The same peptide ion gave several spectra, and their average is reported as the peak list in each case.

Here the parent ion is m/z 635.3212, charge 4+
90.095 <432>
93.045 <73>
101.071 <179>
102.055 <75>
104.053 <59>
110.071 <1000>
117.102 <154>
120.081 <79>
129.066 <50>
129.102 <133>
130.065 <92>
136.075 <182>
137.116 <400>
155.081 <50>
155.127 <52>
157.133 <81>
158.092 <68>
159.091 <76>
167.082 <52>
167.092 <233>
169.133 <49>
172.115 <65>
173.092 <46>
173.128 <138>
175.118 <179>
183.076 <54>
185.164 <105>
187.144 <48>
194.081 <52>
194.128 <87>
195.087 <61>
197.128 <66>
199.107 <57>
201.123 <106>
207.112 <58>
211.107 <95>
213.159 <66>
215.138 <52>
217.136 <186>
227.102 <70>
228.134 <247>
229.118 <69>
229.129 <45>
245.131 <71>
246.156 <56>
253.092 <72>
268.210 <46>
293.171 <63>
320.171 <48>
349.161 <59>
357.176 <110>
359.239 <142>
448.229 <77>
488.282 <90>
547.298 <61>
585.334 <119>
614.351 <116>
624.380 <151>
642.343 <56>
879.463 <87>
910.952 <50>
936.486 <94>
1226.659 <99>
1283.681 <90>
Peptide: VQMLAQAAEEHPLHGGTGIAH[Carbamidomethyl]TR[Carbamidomethyl]
Confidence: unlikely, 15%
Other candidates: VQMLAQAAEEHPLH[Carbamidomethyl]GGTGIAHTR[Carbamidomethyl] (unlikely, 15%); VQMLAQAAEEH[Carbamidomethyl]PLHGGTGIAHTR[Carbamidomethyl] (unlikely, 10%); VQM[Carbamidomethyl]LAQAAEEHPLHGGTGIAHTR[Carbamidomethyl] (unlikely, 10%); other (possible, 50%)
The fragments leave the site open.
Interpreted peaks under the best match:
90.095 <432> [unknown]
93.045 <73> [unknown]
101.071 <179> [imm Q]
102.055 <75> [imm E]
104.053 <59> [imm M]
110.071 <1000> [imm H]
117.102 <154> [unknown]
120.081 <79> [unknown]
129.066 <50> [unknown]
129.102 <133> [unknown]
130.065 <92> [unknown]
136.075 <182> [unknown]
137.116 <400> [unknown]
155.081 <50> [unknown]
155.127 <52> [unknown]
157.133 <81> [unknown]
158.092 <68> [y2-18^2]
159.091 <76> [unknown]
167.082 <52> [unknown]
167.092 <233> [y2^2]
169.133 <49> [unknown]
172.115 <65> [unknown]
173.092 <46> [unknown]
173.128 <138> [unknown]
175.118 <179> [unknown]
183.076 <54> [unknown]
185.164 <105> [unknown]
187.144 <48> [unknown]
194.081 <52> [unknown]
194.128 <87> [unknown]
195.087 <61> [unknown]
197.128 <66> [unknown]
199.107 <57> [unknown]
201.123 <106> [unknown]
207.112 <58> [unknown]
211.107 <95> [b2-17]
213.159 <66> [unknown]
215.138 <52> [unknown]
217.136 <186> [unknown]
227.102 <70> [unknown]
228.134 <247> [b2]
229.118 <69> [unknown]
229.129 <45> [unknown]
245.131 <71> [unknown]
246.156 <56> [unknown]
253.092 <72> [unknown]
268.210 <46> [unknown]
293.171 <63> [unknown]
320.171 <48> [unknown]
349.161 <59> [unknown]
357.176 <110> [unknown]
359.239 <142> [unknown]
448.229 <77> [unknown]
488.282 <90> [unknown]
547.298 <61> [unknown]
585.334 <119> [unknown]
614.351 <116> [unknown]
624.380 <151> [unknown]
642.343 <56> [unknown]
879.463 <87> [unknown]
910.952 <50> [unknown]
936.486 <94> [unknown]
1226.659 <99> [unknown]
1283.681 <90> [unknown]

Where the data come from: The biological source of the sample is Escherichia coli. The peptide ions were fragmented by HCD.